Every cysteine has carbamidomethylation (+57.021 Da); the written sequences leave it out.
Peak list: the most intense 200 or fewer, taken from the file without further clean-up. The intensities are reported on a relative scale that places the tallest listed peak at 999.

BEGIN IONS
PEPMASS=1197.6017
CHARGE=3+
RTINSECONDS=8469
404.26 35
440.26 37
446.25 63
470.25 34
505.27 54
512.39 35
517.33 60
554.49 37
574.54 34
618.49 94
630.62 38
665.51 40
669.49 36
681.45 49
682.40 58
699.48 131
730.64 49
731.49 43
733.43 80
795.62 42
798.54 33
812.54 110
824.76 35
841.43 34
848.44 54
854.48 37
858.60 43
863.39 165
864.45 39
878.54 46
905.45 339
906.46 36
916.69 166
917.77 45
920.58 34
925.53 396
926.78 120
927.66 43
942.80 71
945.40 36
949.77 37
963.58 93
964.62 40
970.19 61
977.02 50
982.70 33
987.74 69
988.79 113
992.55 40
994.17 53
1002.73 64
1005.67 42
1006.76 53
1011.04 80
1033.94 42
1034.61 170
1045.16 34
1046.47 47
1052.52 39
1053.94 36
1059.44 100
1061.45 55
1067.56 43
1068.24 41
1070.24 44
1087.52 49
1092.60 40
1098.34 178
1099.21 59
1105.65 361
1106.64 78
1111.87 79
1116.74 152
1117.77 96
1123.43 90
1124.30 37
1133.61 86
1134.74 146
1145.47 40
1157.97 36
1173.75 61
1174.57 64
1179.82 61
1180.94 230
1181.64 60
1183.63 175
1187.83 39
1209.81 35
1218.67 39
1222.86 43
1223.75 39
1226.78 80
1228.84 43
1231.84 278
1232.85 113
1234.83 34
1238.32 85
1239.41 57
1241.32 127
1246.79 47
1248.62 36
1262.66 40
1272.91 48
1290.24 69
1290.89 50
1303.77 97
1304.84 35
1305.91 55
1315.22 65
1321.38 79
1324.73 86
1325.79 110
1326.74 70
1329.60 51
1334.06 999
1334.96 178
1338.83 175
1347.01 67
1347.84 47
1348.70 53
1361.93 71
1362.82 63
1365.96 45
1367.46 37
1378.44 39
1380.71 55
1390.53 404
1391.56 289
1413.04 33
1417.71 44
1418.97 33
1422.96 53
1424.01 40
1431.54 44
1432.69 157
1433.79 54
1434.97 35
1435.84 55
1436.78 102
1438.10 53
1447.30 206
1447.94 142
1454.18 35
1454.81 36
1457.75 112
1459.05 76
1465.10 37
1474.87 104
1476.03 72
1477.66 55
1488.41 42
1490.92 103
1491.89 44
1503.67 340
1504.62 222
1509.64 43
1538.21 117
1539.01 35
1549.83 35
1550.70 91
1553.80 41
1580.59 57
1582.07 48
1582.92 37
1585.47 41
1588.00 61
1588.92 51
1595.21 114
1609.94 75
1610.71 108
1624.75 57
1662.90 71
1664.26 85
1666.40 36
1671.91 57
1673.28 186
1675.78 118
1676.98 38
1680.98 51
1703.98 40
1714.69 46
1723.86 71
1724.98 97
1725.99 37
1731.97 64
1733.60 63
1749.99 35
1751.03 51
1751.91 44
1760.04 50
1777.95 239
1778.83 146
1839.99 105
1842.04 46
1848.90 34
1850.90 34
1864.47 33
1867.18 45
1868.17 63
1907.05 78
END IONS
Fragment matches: 730.64 y8, 916.69 y9, 987.74 y10, 1116.74 y11, 1231.84 y12, 1474.87 y14, 1588.00 y15, 1724.98 y16, 1839.99 y17, 1098.34 y22^2, 1133.61 y23^2, 1334.06 y27^2, 1390.53 y28^2, 1503.67 y30^2, 699.48 b6, 812.54 b7, 925.53 b8, 982.70 b9, 1111.87 b10, 1226.78 b11, 1325.79 b12, 1582.07 b16, 1867.18 b19, 1059.44 b21^2, 1123.43 b22^2, 1180.94 b23^2, 1238.32 b24^2, 1538.21 b30^2, 1457.75 y14-17, 1324.73 y27-18^2, 1436.78 b14-17, 917.77 y9 M+1, 1117.77 y11 M+1, 1232.85 y12 M+1, 1326.74 b12 M+1, 1476.03 y14 M+1, 1582.92 b16 M+1, 1588.92 y15 M+1, 1725.99 y16 M+1, 1868.17 b19 M+1
Likeliest peptide: KDENVLLIGEDVAGGAAVDHLQDDEAWGGVLGVTK (confident, 99%)
Modifications: none
Molecular formula: C156H248N42O55
Calculated monoisotopic mass: 3589.7900 Da
Error: -1.9 ppm
Bonds covered: 21 of 34
Protein match: Acetoin:2,6-dichlorophenolindophenol oxidoreductase subunit beta (acoB, O34591)
Protein positions: 21-55
Taxon: Bacillus subtilis
Measured neutral mass: 3589.783 Da
Residues the ladder does not order: K1-V5, G14-A16, A17-V18, G28-V30, L31-K35

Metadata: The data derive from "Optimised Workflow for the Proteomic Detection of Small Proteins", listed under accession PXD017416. Organism of origin: Bacillus subtilis subsp. subtilis str. 168. Recorded for this sample: strain: 168 trp+; material: cells; extract: trypsin digest; method: LTQ Orbitrap Elite, CID. Protein cleavage by trypsin. Which fragmentation method? CID. MS2 resolution: low (0.5 m/z tolerance).